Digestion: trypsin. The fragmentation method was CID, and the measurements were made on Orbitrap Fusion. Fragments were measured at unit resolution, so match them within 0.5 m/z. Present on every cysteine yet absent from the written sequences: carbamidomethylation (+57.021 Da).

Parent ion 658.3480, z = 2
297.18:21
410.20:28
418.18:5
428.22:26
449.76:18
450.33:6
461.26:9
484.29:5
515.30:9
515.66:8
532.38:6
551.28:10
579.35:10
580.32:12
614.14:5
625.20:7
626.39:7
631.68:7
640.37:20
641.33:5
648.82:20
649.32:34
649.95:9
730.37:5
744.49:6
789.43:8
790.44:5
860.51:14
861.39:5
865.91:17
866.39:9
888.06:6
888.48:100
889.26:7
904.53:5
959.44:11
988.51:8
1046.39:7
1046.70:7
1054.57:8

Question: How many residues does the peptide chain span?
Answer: Residues: 15.

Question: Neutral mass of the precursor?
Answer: 1314.681 Da, from (m/z − 1.00728) × 2.

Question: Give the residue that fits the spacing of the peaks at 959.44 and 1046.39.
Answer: Observed difference: 86.95. Matching residue: serine (S). Residue mass: 87.03.

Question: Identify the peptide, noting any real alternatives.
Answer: GVISAPTSAAAGASR
Conf.: very high

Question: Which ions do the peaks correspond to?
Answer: [(888.48, "y10"), (649.32, "parent-H2O^2+"), (410.20, "b5-H2O"), (428.22, "b5"), (580.32, "y13^2+"), (959.44, "y11"), (461.26, "y5"), (515.30, "y6-NH3"), (1054.57, "b13"), (626.39, "b7"), (1046.39, "y12"), (532.38, "y6")]